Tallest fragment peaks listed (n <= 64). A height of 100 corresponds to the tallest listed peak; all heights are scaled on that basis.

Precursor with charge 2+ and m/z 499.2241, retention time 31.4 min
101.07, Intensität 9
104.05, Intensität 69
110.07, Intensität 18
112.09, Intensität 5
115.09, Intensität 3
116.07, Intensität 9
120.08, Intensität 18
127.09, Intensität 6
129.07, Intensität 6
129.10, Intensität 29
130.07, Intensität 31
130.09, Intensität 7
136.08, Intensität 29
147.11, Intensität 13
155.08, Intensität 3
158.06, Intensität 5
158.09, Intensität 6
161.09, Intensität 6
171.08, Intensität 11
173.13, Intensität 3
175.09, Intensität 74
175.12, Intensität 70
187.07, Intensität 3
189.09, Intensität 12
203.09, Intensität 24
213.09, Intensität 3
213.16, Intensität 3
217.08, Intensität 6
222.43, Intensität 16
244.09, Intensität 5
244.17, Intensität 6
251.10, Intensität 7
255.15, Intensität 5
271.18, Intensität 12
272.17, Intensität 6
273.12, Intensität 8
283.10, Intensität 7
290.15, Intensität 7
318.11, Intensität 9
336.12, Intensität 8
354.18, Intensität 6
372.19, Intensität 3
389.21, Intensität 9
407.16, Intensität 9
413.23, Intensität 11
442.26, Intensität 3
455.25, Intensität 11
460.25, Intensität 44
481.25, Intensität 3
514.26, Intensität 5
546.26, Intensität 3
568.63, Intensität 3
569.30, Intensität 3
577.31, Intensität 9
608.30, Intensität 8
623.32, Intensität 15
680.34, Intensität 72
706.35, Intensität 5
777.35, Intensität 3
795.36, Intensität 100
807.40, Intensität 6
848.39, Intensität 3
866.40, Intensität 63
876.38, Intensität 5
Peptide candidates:
* MADGYAVDR (confidence 0.99)
PTMs: none; Chemical formula: C41H64N12O15S; Calculated mass: 996.4335 Da; Protein: Heterogeneous nuclear ribonucleoprotein L (HNRNPL, P14866); Position in protein: 426-434; Taxon: Homo sapiens; Observed mass: 996.434 Da; Order not fixed by the main ion series: none
Fragment ions:
imm. M: 104.05
imm. R-17: 112.09
imm. Y: 136.08
y1-17: 158.09
a2: 175.09
y1: 175.12
internal AD: 187.07
b2: 203.09
internal ADG: 244.09
y2-17: 273.12
y2: 290.15
b3: 318.11
internal DGY: 336.12
y3-17: 372.19
y3: 389.21
internal ADGY: 407.16
y4: 460.25
y5: 623.32
y6: 680.34
y7-18: 777.35
y7: 795.36
y8-18: 848.39
y8: 866.40

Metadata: Material from Homo sapiens was analysed. The sample: material: bladder tissue; method: LC-MS/MS, Q Exactive HF. Fragmented by HCD.